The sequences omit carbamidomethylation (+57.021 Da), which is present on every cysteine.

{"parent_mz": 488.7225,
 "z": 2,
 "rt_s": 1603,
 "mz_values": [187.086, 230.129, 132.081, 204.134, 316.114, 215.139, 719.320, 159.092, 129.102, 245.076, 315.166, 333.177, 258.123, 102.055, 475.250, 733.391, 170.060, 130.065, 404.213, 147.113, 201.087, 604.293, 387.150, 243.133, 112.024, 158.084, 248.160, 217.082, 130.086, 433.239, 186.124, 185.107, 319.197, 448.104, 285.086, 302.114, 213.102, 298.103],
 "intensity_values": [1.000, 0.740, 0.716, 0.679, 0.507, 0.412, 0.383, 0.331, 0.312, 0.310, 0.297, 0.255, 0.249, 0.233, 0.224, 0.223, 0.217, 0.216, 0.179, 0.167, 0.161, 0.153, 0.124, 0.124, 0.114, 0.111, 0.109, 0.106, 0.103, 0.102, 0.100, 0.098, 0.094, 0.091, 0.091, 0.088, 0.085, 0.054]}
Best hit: AWDEAAEGK [99%]
Monoisotopic mass: 975.4298 Da; Precursor mass error: +0.7 ppm; Cleavages seen: 7 of 8; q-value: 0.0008; Source protein: Phosphate-binding protein (Synpcc7942_2444, Q31KE5); Organism: Synechococcus elongatus; Measured neutral mass: 975.430 Da; Peptide ends: one end was not made by the enzyme; Order taken from the database: A1-W2
Interpreted peaks: 230.129 a2, 204.134 y2, 316.114 int. DEA, 719.320 y7, 159.092 imm. W, 129.102 y1-H2O, 315.166 y3-H2O, 333.177 y3, 258.123 b2, 102.055 imm. E, 475.250 y5, 404.213 y4, 147.113 y1, 604.293 y6, 387.150 int. DEAA, 130.086 y1-NH3, 186.124 y2-H2O, 298.103 int. DEA-H2O

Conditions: This sample is of Synechococcus elongatus PCC 7942 = FACHB-805 origin. The study examines how thylakoid membranes and photosynthetic complexes are formed in the cyanobacterium Synechococcus elongatus PCC 7942. Thylakoid biogenesis was modulated by light: cultures were grown 14 days under growth light or high light, then the high-light culture was moved to low light for 5 days. Thylakoid membrane proteomes were compared across these stages by label-free quantification. Isolated thylakoid membranes digested in-solution with trypsin (Rapigest, ammonium bicarbonate), C18 StageTip desalting; nanoLC-MS/MS on a Q Exactive in data-dependent top-10 mode; label-free quantification in Progenesis QI. Experimental condition: strain: PCC 7942; material: isolated thylakoid membranes; genotype: wild type; medium: BG11; treatment: growth light (40 µmol photons m-2 s-1); time: 14 days. Digestion protease: trypsin. The peptides were measured on Q Exactive.